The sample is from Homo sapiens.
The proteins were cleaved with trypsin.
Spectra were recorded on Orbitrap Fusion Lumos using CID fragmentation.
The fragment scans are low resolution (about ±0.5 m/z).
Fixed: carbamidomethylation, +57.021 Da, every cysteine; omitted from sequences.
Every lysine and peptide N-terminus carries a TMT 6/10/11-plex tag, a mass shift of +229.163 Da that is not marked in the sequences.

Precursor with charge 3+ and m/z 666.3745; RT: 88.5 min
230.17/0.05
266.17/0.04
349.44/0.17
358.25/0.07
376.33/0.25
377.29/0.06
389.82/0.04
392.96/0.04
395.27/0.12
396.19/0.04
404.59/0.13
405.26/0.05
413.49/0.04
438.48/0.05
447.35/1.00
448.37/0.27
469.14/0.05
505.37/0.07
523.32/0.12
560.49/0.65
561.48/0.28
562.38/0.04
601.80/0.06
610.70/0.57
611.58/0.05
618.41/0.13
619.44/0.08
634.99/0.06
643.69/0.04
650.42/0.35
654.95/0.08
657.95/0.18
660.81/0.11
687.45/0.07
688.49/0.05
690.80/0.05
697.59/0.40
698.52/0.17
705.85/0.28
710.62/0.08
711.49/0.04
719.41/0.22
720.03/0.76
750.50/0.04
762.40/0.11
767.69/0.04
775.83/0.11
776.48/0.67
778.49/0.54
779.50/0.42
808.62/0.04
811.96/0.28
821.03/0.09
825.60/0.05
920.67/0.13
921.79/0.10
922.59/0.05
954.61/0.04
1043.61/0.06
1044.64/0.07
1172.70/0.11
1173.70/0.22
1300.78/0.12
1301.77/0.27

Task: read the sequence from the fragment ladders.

The precursor's neutral mass is 1996.102 Da, given m/z 666.3745 and charge 3+.

y series from the C-terminal end, starting value H2O + H+ (19.018):
y1 376.33: +357.31 = K(+229.16)
y2 447.35: +71.02 = A
y3 560.49: +113.14 = L/I
y4 697.59: +137.10 = H
y5 825.60: +128.01 = Q
Delta mass, final y ion to intact peptide (MH+): 1171.51 = a gap (residues unknown)

b-ion ladder, read starting at the N-terminus, from a single proton (1.007):
b1 358.25: +357.24 = Q with the terminal +229.16
b2 505.37: +147.12 = F
b3 618.41: +113.04 = L/I
b4 778.49: +160.08 = C(+57.02)
b? 1043.61: +265.12 = tentatively H + Q, order unknown
b? 1172.70: +129.09 = E
b? 1300.78: +128.08 = Q

Reading, N- to C-terminus: QFLC[265.12]EQHLAK (unresolved stretches are given as masses). L stands for leucine or isoleucine, which have the same mass.

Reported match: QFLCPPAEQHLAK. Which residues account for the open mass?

PPA accounts for the 265.12 gap (calc. 265.143).
Peptide mass: 1996.097 Da (calculated).

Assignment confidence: 99%
Fragment ions:
* 376.33 = y(1) +K
* 447.35 = y(2) +A
* 560.49 = y(3) +L
* 697.59 = y(4) +H
* 349.44 = y(4)^2+
* 825.60 = y(5) +Q
* 413.49 = y(5)^2+
* 610.70 = y(9)^2+
* 358.25 = b(1) +Q
* 505.37 = b(2) +F
* 618.41 = b(3) +L
* 778.49 = b(4) +C
* 1043.61 = b(7) +PPA
* 1172.70 = b(8) +E
* 1300.78 = b(9) +Q
* 719.41 = b(10)^2+ +H
* 775.83 = b(11)^2+ +L
* 808.62 = y(5)-NH3
* 710.62 = b(10)-H2O^2+
* 750.50 = a(4)
* 660.81 = precursor-H2O^3+
* 377.29 = y(1) M+1
* 448.37 = y(2) M+1
* 561.48 = y(3) M+1
* 698.52 = y(4) M+1